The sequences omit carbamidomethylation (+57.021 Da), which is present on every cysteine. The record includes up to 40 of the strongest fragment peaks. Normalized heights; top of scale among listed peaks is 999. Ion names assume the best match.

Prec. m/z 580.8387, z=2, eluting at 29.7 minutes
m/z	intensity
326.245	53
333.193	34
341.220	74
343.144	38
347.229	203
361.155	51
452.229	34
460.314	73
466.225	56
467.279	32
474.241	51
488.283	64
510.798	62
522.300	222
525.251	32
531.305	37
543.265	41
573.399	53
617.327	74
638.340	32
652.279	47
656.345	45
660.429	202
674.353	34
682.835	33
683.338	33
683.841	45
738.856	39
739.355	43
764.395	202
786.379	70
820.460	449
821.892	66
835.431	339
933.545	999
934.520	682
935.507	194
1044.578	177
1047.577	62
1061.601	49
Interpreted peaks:
mz,ion
933.545,y8
820.460,y7
522.300,y9-H2O 2+
347.229,y3
660.429,y6
1044.578,y9-NH3
341.220,b3
460.314,y4
573.399,y5
361.155,int. LCS
474.241,int. LCSL
1061.601,y9
343.144,int. LCS-H2O
531.305,y9 2+
467.279,y8 2+
Sequence: VQLCSLLSIK - 99%
Calculated mass: 1159.6635 Da; Matched intensity: 53%; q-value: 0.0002; Organism: Myxococcus xanthus

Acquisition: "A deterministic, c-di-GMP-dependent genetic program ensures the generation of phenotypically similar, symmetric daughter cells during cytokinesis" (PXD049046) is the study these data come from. Taxonomy: Myxococcus xanthus. Sample details: material: cells; treatment: biotin 100 µM and cephalexin 35 µg/ml; time: 4 h; medium: 1% CTT liquid medium; extract: streptavidin enrichment of biotinylated proteins, on-bead tryptic digest. Digestion of the proteins employed trypsin. MS2 spectra: HCD, acquired on Orbitrap Exploris 480.